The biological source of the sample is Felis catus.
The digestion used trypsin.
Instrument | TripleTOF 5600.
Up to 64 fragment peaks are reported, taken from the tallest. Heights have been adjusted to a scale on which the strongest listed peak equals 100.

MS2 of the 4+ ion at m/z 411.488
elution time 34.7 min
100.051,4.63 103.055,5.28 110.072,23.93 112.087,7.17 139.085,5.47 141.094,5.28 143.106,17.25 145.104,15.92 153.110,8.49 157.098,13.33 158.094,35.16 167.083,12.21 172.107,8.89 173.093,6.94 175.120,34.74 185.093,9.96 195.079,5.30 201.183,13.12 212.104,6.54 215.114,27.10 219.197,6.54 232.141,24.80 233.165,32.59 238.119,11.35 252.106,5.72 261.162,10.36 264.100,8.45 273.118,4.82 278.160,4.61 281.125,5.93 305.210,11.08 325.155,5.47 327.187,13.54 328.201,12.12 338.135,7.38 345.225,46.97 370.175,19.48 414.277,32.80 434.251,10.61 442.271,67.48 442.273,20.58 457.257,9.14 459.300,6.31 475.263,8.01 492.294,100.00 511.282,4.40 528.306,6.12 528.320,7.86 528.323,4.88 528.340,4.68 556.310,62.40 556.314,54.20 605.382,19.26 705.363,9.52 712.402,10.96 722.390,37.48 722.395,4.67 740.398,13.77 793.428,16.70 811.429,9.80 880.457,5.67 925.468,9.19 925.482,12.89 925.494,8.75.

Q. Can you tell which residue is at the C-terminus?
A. Arginine (R)

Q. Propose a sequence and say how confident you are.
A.
#1 (itraq8)-HNPSANILFLGR (confident)

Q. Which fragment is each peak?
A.
mz,ion
110.07,Imm-H
112.09,Imm-R-NH3
157.10,internal-PS-CO
158.09,y1-NH3
167.08,internal-PS-H2O
175.12,y1
185.09,internal-PS
212.10,internal-NP
215.11,y2-NH3
232.14,y2
233.17,internal-LF-CO
261.16,internal-LF
273.12,internal-SAN
305.21,intact tag
327.19,b3++
328.20,y3-NH3
345.23,y3
370.18,internal-NPSA
414.28,a1
442.27,b1
475.26,y4-NH3
492.29,y4
528.32,a2
556.31,b2
605.38,y5
712.40,a4
722.39,b4-H2O
740.40,b4
793.43,b5-H2O
811.43,b5
925.48,b6

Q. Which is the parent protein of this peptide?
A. Serpin domain-containing protein (SERPINB1, A0ABI7ZLH2), residues 392 to 403.

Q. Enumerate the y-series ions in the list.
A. y1, y2, y3, y4 and y5.